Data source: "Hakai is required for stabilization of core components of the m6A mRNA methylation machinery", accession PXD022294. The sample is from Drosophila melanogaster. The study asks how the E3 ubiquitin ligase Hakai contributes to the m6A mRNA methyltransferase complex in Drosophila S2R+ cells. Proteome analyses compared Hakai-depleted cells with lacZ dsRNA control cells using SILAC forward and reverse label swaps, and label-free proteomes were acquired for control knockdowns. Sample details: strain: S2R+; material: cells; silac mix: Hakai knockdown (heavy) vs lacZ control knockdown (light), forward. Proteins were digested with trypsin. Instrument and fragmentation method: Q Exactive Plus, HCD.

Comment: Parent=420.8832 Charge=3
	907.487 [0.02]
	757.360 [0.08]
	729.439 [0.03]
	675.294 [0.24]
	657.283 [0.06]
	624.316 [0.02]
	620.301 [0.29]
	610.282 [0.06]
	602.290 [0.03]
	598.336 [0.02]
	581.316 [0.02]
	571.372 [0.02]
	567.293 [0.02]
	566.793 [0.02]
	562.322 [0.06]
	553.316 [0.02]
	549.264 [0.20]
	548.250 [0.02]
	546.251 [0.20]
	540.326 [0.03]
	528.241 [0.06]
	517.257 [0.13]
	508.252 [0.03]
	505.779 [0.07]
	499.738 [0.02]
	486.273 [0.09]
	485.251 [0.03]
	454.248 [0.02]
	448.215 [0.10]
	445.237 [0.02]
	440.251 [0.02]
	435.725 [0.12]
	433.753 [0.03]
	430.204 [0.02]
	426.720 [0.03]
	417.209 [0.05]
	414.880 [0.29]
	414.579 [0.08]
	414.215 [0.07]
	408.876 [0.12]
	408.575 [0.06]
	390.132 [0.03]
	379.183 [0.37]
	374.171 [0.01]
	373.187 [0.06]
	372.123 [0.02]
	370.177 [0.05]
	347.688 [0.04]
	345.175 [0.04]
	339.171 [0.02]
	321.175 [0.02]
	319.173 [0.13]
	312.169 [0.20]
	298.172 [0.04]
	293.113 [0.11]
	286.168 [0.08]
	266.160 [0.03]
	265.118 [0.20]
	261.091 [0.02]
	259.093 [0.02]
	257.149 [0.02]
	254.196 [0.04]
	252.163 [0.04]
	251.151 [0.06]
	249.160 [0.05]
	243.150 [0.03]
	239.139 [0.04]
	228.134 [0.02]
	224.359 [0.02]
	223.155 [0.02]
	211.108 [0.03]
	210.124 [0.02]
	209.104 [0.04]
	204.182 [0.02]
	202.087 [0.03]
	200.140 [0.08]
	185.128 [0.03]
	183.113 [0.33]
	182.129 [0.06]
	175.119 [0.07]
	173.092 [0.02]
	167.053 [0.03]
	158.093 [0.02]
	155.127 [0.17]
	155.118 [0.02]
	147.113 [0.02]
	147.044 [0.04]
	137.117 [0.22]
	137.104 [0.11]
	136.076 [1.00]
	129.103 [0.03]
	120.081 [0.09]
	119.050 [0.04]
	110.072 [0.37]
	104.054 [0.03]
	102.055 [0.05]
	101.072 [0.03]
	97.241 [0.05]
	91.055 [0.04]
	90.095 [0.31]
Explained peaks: 175.119 is y1 +R; 319.173 is y3 +GS; 448.215 is y4 +E; 549.264 is y5 +T; 620.301 is y6 +A; 757.360 is y7 +H; 379.183 is y7++; 435.725 is y8++ +L; 517.257 is y9++ +Y; 345.175 is y9+++; 566.793 is y10++ +V; 228.134 is b2 +QV; 321.175 is b5++ +YLH; 158.093 is y1-NH3; 430.204 is y4-H2O; 602.290 is y6-H2O; 370.177 is y7-H2O++; 426.720 is y8-H2O++; 508.252 is y9-H2O++; 210.124 is b2-H2O; 211.108 is b2-NH3; 373.187 is b3-H2O; 374.171 is b3-NH3; 486.273 is b4-H2O; 624.316 is b5-NH3; 312.169 is b5-H2O++; 347.688 is b6-H2O++; 101.072 is a1; 200.140 is a2; 414.880 is p-H2O+++; 173.092 is internal AT; 209.104 is internal HA; 223.155 is internal LH-CO; 251.151 is internal LH; 414.215 is internal YLH; 485.251 is internal YLHA; 102.055 is imm(E); 110.072 is imm(H); 136.076 is imm(Y); 567.293 is y10++ isotope
Likeliest peptide: QVYLHATEGSR
Match confidence: 0.99
Modified residues: none | Theoretical neutral mass: 1259.6258 Da | Precursor error: +1.5 ppm | Explained intensity: 53% | Bonds covered: 9 of 10 | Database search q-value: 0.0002 | Observed mass: 1259.628 Da